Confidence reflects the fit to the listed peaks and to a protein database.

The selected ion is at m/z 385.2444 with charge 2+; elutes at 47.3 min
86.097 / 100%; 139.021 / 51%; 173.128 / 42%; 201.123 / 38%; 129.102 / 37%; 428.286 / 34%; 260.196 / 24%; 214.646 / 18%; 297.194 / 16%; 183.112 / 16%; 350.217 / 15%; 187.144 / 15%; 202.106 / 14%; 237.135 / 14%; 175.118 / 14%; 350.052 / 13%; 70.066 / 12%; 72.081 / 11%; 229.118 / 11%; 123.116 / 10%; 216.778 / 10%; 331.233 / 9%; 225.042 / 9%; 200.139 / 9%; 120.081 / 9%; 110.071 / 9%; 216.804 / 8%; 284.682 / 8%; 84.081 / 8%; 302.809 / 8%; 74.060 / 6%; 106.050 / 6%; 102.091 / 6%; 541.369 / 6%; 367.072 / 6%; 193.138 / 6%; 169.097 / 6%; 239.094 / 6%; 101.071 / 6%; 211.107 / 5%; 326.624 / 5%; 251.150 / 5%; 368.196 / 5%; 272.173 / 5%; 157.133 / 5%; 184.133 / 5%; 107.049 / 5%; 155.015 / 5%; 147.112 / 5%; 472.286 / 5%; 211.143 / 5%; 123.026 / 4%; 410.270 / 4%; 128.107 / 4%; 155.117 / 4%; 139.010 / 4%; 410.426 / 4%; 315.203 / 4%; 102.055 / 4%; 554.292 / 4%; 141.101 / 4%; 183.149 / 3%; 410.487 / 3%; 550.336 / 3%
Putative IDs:
1) DILPAIK (probable, 95%)
Formula: C36H64N8O10
Calculated monoisotopic mass: 768.4745 Da
Mass error: -0.4 ppm
Matched intensity: 41%
Backbone bonds with an ion: 5 of 6
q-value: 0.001
From protein: Putative uncharacterized protein TRPC5OS homolog (Trpc5os, Q3UHV4)
Organism: Mus musculus
Neutral mass: 768.474 Da
Stretches of unproven order: D1-I2
Fragment assignments: 86.097 imm(L/I), 201.123 a2, 129.102 y1-H2O, 428.286 y4, 260.196 y2, 214.646 y4²⁺, 70.066 imm(P), 229.118 b2, 331.233 y3, 84.081 imm(K-NH3), 541.369 y5, 211.107 b2-H2O, 147.112 y1

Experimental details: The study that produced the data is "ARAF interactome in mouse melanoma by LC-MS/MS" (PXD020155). This sample is of Mus musculus origin. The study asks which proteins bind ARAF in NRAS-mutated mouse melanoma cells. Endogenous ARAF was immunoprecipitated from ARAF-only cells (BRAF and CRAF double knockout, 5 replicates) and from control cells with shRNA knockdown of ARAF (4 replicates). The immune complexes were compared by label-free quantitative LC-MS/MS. Experimental condition: strain: NRAS-mutated mouse melanoma cells; material: cultured melanoma cells; medium: HAM F-12 with 10% fetal bovine serum; extract: anti-ARAF immunoprecipitation, on-bead tryptic digest. The digest was prepared with trypsin. The peptide ions were fragmented by HCD; the mass spectrometer was Q Exactive HF-X.